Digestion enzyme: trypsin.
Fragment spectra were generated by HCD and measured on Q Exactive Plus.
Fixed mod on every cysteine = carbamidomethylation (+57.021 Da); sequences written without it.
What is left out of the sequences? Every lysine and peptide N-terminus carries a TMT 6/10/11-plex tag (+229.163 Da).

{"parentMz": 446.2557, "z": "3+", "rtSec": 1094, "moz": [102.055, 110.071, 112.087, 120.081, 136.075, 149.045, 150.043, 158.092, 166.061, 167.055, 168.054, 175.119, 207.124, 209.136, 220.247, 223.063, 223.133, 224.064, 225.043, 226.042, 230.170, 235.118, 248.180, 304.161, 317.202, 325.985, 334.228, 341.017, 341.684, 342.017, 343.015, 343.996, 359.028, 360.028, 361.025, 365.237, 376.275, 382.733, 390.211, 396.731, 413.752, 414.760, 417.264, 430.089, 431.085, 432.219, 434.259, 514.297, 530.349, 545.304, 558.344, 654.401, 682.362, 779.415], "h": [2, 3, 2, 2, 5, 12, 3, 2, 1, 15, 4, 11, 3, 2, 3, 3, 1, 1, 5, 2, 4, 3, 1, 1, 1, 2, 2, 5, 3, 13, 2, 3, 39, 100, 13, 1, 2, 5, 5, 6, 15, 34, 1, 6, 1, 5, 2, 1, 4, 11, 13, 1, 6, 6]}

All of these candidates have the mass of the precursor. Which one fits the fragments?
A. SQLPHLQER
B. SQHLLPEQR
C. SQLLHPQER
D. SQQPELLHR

Candidate A, SQLPHLQER. How many b and y ions does each candidate match? 11 for A, 3 for B, 7 for C and 2 for D.

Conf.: confident
Fragment annotation: {"558.344": "b3", "175.119": "y1", "545.304": "y4", "682.362": "y5", "779.415": "y6", "396.731": "b5^2", "432.219": "y3", "390.211": "y6^2", "230.170": "whole tag", "530.349": "a3", "110.071": "immonium H", "341.684": "y5^2", "102.055": "immonium E", "158.092": "y1-NH3", "112.087": "immonium R-NH3", "317.202": "b1", "417.264": "a2", "304.161": "y2"}